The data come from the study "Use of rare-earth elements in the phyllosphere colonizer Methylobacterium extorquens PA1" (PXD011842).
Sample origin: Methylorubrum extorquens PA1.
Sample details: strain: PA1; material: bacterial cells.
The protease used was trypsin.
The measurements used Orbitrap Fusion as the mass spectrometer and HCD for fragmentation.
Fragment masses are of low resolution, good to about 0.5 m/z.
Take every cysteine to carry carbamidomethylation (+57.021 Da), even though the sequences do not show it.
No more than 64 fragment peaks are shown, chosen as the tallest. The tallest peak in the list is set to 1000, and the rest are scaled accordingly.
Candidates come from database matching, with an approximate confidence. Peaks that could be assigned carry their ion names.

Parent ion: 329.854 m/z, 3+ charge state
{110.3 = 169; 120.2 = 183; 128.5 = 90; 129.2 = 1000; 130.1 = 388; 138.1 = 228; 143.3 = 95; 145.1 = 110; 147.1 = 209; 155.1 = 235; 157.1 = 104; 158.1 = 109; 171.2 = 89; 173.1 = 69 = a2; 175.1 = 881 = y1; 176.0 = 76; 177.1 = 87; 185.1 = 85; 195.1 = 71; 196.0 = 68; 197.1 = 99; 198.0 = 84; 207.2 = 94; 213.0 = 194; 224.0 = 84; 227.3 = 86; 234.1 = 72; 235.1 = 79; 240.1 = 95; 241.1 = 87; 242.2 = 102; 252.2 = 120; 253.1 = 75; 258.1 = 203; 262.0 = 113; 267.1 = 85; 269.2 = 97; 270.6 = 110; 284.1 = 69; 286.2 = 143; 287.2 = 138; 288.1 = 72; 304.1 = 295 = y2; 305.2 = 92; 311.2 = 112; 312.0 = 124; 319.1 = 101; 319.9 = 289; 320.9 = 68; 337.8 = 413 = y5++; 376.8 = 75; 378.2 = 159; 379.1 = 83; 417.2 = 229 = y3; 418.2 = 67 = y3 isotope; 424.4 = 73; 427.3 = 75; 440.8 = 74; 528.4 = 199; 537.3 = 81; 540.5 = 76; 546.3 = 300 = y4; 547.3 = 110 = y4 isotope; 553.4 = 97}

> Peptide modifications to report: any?
No, nothing to report.

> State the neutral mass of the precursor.
By the relation M = (m/z − 1.00728) × 3, M is 986.540 Da.

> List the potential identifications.
EAIKEIER
ID confidence: 95%

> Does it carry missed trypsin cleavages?
It contains 1, located after K4.

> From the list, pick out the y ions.
y1, y2, y3, y4 and y5.

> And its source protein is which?
Lytic murein transglycosylase (BK022_13085, A0A1S1P5H7), residues 370 to 377; number of other genes with the same peptide: 1.

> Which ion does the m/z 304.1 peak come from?
The ion y2 gives the peak at m/z 304.1; it corresponds to the last 2 residues (ER), charge 1+.